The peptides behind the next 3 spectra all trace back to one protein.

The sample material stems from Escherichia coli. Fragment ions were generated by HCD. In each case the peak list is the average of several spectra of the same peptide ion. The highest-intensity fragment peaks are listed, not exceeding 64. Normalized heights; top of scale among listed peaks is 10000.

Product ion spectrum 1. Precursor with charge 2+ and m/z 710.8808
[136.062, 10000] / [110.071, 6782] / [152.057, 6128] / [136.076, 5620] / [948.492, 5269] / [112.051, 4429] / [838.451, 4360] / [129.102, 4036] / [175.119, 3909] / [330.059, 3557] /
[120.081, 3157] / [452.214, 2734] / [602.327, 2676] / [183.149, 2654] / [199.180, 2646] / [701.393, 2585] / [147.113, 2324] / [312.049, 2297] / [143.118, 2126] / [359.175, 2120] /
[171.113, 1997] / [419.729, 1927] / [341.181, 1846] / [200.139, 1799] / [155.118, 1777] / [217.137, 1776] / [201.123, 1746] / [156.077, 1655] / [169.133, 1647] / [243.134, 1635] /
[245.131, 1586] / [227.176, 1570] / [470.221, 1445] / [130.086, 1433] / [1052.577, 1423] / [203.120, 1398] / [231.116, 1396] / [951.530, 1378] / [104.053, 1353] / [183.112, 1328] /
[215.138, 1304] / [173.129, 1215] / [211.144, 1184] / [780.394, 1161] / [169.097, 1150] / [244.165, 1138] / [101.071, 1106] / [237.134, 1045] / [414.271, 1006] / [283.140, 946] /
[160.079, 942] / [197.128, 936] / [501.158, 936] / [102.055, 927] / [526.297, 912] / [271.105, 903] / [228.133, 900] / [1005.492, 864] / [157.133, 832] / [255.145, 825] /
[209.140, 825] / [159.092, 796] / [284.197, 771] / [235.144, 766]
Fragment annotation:
175.12  y1+
602.33  y5+
701.39  y6+
838.45  y7+
419.73  y7++
951.53  y8+
1052.58  y9+
470.22  b5+
452.21  b5-H2O+
101.07  immonium Q
102.06  immonium E
110.07  immonium H
Sequences that fit: {"Q[Gln->pyro-Glu]SAVTIHVLQGER": "99%"}

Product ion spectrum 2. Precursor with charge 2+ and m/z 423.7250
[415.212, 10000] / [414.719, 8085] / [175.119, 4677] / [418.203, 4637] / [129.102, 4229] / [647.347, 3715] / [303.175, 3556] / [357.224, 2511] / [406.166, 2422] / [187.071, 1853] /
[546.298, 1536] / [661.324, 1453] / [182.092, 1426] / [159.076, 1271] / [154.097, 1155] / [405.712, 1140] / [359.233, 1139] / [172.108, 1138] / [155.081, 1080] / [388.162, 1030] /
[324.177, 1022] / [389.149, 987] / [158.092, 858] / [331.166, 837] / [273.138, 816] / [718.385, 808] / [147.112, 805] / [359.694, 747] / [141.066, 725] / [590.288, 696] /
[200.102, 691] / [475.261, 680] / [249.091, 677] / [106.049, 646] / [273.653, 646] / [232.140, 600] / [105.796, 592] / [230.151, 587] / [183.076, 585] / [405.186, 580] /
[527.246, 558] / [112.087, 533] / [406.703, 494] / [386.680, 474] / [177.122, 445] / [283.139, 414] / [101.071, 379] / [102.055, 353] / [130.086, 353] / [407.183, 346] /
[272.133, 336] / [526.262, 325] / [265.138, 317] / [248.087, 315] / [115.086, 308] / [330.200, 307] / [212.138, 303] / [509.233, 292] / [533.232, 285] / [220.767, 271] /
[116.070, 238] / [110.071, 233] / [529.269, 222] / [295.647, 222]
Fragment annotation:
175.12  y1+
232.14  y2+
303.18  y3+
418.20  y4+
546.30  y5+
273.65  y5++
647.35  y6+
324.18  y6++
718.39  y7+
359.69  y7++
200.10  b2+
158.09  y1-NH3+
529.27  y5-NH3+
265.14  y5-NH3++
182.09  b2-H2O+
183.08  b2-NH3+
283.14  b3-H2O+
526.26  b5-H2O+
527.25  b5-NH3+
101.07  a1+
172.11  a2+
414.72  parent-H2O++
415.21  parent-NH3++
159.08  int. DA-CO
187.07  int. DA
212.14  int. TK-H2O
230.15  int. TK
112.09  immonium R-NH3
Sequences that fit: {"QATKDAGR": "99%"}

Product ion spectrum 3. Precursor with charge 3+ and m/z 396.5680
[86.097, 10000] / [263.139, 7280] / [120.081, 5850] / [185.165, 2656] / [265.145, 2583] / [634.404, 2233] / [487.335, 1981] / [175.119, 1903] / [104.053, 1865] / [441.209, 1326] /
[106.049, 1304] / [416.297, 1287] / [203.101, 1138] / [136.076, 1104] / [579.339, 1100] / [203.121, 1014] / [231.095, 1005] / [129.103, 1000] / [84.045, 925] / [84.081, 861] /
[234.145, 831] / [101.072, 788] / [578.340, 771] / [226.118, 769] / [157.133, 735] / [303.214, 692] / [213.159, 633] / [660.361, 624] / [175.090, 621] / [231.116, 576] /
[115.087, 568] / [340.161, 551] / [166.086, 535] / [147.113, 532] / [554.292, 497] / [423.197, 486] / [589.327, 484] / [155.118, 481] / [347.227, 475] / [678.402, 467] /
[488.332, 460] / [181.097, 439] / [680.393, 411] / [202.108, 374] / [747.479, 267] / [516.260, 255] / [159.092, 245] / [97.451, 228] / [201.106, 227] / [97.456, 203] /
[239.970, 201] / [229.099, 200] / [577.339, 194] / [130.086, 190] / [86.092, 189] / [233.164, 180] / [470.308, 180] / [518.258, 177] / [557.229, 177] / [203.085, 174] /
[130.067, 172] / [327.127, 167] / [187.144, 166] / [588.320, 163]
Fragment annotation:
175.12  y1+
303.21  y2+
416.30  y3+
487.34  y4+
634.40  y5+
226.12  b2+
340.16  b3+
441.21  b4+
554.29  b5+
470.31  y4-NH3+
423.20  b4-H2O+
84.05  immonium Q-NH3
84.08  immonium K-NH3
86.10  immonium L/I
101.07  immonium Q
120.08  immonium F
488.33  y4+ isotope
Sequences that fit: {"PQNTLFAIKR": "99%"}

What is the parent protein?
Chaperone protein DnaK (dnaK, P0A6Y8).

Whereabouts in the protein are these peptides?
PQNTLFAIKR (62-71), QATKDAGR (152-159), QSAVTIHVLQGER (433-445).

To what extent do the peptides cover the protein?
A total of 31 of 638 residues (5%).